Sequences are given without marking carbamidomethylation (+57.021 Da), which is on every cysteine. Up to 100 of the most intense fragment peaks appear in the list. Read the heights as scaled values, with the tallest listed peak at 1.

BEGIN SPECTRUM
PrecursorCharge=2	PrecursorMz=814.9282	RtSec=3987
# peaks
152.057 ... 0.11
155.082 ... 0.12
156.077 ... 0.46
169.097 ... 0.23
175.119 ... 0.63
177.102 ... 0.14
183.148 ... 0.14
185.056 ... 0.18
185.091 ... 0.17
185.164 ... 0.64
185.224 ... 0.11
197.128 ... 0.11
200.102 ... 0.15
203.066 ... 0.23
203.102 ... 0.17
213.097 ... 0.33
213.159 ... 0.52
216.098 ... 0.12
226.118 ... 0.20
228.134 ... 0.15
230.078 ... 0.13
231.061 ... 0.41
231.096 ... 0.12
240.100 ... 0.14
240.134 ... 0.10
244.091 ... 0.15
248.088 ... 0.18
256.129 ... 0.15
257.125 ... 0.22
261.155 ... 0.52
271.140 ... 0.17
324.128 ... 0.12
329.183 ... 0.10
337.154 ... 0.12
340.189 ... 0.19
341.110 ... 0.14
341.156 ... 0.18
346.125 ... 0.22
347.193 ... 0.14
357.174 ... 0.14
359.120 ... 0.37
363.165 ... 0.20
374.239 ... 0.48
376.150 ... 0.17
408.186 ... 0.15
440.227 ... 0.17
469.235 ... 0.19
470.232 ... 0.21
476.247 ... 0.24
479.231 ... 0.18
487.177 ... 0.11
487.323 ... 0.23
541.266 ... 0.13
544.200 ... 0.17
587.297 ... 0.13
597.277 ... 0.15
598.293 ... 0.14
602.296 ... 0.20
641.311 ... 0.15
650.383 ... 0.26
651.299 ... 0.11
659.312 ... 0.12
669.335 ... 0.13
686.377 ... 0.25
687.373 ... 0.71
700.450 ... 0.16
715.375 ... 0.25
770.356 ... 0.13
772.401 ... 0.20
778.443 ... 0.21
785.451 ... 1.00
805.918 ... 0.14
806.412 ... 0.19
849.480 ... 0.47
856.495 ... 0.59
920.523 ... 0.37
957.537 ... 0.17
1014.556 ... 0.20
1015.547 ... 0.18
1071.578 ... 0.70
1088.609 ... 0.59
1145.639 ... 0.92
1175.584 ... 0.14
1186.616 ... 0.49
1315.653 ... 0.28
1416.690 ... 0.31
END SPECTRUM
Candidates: {"VLTEDGGTAPTAEVLR": "99%"}
Monoisotopic mass: 1627.8417 Da | Error: +0.1 ppm | Intensity explained: 31% | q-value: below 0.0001 | From protein: Tyrosine ammonia-lyase (Rmet_0231, Q1LRV9) | Protein positions: 166-181
Ions assigned: 175.119 = y1, 785.451 = y7, 856.495 = y8, 957.537 = y9, 1014.556 = y10, 1071.578 = y11, 1186.616 = y12, 1315.653 = y13, 1416.690 = y14, 213.159 = b2, 185.164 = a2, 805.918 = prec-H2O++, 806.412 = prec-NH3++, 216.098 = internal GGT, 230.078 = internal DGG, 346.125 = internal TED, 359.120 = internal EDGG

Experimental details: Organism of origin: Cupriavidus metallidurans CH34. Sample details: medium: Tris-buffered mineral salt medium with sodium gluconate. Enzyme used for proteolysis: trypsin. Acquisition details: instrument Orbitrap Exploris 480, fragmentation HCD.